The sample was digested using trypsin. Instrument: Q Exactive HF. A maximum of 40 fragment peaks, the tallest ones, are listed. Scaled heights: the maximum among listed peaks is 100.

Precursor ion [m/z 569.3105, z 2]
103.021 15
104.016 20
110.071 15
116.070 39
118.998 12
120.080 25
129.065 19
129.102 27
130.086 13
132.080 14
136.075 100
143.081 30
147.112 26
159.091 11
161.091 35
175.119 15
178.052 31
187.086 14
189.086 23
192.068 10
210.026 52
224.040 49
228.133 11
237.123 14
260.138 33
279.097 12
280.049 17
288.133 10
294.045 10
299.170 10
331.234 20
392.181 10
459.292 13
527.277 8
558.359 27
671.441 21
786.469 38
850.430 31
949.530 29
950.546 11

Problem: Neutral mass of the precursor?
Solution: (m/z − 1.00728) × 2 = 1136.606 Da.

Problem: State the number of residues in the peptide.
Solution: Its length is 10 residues.

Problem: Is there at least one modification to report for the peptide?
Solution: No modification to report.

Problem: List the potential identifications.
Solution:
1) STYDIVQALK (confidence 99%)

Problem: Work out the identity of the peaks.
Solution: 129.10 = y1-H2O; 130.09 = y1-NH3; 136.08 = imm. Y; 147.11 = y1; 161.09 = a2; 189.09 = b2; 299.17 = VQA internal; 331.23 = y3; 392.18 = YDI internal; 459.29 = y4; 558.36 = y5; 671.44 = y6; 786.47 = y7; 949.53 = y8

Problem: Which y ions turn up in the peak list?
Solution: y1, y3, y4, y5, y6, y7 and y8.

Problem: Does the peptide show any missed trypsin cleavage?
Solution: Count: 0.

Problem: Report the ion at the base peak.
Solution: m/z 136.075 = imm. Y; the immonium ion of tyrosine.

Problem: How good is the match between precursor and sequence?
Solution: Calculation gives m/z 569.3111, hence an error of -1.1 ppm.